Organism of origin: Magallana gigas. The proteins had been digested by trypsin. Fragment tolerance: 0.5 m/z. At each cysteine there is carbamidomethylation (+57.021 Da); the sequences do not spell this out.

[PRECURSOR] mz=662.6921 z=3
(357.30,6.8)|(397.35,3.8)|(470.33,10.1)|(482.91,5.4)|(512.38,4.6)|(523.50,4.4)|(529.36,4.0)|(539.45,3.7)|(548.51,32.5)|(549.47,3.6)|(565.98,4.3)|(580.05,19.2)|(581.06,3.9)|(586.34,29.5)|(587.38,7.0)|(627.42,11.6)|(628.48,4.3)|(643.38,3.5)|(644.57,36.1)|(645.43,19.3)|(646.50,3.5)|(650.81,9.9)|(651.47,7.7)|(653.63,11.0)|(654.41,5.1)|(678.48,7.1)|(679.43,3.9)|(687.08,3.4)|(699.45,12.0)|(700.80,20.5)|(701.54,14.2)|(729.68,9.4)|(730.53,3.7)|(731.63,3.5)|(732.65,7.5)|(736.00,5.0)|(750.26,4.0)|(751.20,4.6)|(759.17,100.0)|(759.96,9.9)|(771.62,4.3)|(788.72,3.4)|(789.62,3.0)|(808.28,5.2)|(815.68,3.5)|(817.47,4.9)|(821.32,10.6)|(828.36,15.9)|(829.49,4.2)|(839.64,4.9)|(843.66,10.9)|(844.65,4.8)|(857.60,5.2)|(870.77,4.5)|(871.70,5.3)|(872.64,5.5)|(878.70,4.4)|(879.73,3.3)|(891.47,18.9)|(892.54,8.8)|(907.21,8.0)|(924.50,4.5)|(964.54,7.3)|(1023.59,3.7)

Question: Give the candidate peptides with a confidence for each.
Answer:
1. DLDSHLPLPGIEIGDIGPK | 0.99

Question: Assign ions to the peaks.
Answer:
529.36	y(5)
548.51	y(11)++
580.05	b(11)++
586.34	y(6)
587.38	y(6) 13C
644.57	b(12)++
653.63	y(13)++
699.45	y(7)
700.80	b(13)++
729.68	b(14)++
828.36	y(8)
829.49	y(8) 13C
843.66	b(16)++
891.47	b(8)
892.54	b(8) 13C

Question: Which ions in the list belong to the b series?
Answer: b8, b11, b12, b13, b14 and b16.